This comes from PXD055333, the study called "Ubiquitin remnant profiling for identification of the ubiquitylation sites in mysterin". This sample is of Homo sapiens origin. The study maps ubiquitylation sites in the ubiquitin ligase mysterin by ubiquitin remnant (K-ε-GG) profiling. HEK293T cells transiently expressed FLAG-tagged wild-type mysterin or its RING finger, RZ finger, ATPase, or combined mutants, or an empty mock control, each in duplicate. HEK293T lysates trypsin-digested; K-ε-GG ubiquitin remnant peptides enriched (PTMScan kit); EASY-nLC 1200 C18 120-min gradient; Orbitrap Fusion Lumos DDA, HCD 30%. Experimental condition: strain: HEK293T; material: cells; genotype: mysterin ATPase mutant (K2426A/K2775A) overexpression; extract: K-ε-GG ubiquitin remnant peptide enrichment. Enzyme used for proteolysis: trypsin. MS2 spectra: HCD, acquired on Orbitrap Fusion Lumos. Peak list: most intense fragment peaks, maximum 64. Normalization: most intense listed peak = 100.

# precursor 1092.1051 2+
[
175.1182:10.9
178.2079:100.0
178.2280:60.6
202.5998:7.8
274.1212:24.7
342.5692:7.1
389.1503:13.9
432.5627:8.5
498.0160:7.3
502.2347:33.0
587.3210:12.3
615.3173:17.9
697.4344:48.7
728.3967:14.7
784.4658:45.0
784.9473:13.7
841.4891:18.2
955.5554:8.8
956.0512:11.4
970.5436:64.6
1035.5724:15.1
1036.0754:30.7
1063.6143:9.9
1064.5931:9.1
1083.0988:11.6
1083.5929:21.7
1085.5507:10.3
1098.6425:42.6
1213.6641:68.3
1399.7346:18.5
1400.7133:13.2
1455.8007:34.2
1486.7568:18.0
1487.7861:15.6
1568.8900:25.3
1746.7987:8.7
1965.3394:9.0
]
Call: IC(+57.02)LDILK(+114.04)DKWSPALQIR - 0.99
Formula: C98H163N27O27S
Theoretical neutral mass: 2182.1932 Da
Matched intensity: 71%
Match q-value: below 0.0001
Source protein: Ubiquitin-conjugating enzyme E2 N (UBE2N, P61088)
Location: 86-102
Protein's organism: Homo sapiens
Observed mass: 2182.196 Da
Order not fixed by the main ion series: L3-D4, P12-I16
Peaks accounted for: 175.1182 y(1) | 274.1212 b(2) | 389.1503 internal-C(+57.02)LD | 502.2347 b(4) | 587.3210 a(5) | 615.3173 b(5) | 697.4344 y(6) | 728.3967 b(6) | 784.4658 y(7) | 784.9473 y(12)^2+ | 841.4891 y(13)^2+ | 955.5554 y(15)^2+ | 956.0512 y(15)^2+ isotope | 970.5436 b(7) | 1035.5724 y(16)^2+ | 1036.0754 y(16)^2+ isotope | 1083.0988 parent-H2O^2+ | 1083.5929 parent-NH3^2+ | 1085.5507 b(8) | 1098.6425 y(9) | 1213.6641 b(9) | 1399.7346 b(10) | 1455.8007 y(11) | 1486.7568 b(11) | 1568.8900 y(12)